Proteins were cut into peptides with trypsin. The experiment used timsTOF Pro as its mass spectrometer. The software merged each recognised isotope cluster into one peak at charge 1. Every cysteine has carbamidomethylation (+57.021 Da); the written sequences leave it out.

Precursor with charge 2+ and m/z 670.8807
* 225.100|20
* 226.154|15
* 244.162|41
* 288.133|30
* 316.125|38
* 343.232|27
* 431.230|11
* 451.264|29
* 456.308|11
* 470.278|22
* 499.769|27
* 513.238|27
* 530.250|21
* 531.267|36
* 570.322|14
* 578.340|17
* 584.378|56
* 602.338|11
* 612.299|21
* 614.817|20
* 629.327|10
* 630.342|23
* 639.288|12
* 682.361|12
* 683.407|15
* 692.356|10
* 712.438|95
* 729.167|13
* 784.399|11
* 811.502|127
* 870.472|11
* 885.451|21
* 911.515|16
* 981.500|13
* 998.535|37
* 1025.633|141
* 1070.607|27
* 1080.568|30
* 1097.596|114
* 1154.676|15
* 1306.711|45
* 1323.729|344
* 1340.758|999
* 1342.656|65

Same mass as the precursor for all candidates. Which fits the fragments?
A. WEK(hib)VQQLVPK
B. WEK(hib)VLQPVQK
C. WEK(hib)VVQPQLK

Answer: A (WEK(hib)VQQLVPK). b and y ions with a match: 13 for A, 7 for B and 6 for C.

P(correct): 0.90
Labelled peaks: 244.16 = y2 | 343.23 = y3 | 584.38 = y5 | 712.44 = y6 | 811.50 = y7 | 1025.63 = y8 | 1154.68 = y9 | 316.13 = b2 | 629.33 = b4 | 885.45 = b6 | 998.54 = b7 | 499.77 = b7++ | 1097.60 = b8 | 226.15 = y2-H2O | 513.24 = b3-NH3 | 612.30 = b4-NH3 | 981.50 = b7-NH3 | 1080.57 = b8-NH3 | 288.13 = a2 | 1340.76 = precursor | 570.32 = K(hib)VQQ internal